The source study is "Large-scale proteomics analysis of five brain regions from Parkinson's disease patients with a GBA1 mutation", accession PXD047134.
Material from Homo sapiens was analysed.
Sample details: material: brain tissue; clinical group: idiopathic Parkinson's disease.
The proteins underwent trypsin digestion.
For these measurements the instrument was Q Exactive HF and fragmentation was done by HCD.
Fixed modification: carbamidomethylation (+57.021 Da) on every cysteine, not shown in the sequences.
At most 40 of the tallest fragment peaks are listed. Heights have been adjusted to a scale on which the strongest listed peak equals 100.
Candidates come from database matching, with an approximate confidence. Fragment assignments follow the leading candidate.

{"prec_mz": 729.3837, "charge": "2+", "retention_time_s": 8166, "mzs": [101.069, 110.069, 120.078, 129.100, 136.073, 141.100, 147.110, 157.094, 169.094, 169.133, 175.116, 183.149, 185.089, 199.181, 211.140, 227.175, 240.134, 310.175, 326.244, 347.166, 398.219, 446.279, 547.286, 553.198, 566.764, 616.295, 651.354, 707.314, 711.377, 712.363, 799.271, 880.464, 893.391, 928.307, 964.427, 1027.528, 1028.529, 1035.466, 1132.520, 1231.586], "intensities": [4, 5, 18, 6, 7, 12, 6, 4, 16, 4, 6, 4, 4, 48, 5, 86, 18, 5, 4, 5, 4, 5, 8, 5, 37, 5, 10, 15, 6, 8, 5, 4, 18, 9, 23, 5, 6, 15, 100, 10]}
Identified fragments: {"y3": 347.17, "y5": 547.29, "y6": 707.31, "y7": 893.39, "y8": 964.43, "y9": 1035.47, "y10": 1132.52, "y10^2": 566.76, "y11": 1231.59, "y11^2": 616.30, "b2": 227.18, "b3": 326.24, "a2": 199.18, "int(PAA)": 240.13}
Match: ILVPAAWCTVGRD [99%]
Monoisotopic mass: 1456.7497 Da | Precursor mass error: +2.2 ppm | Matched intensity: 69% | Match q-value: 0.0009 | Taxon: Homo sapiens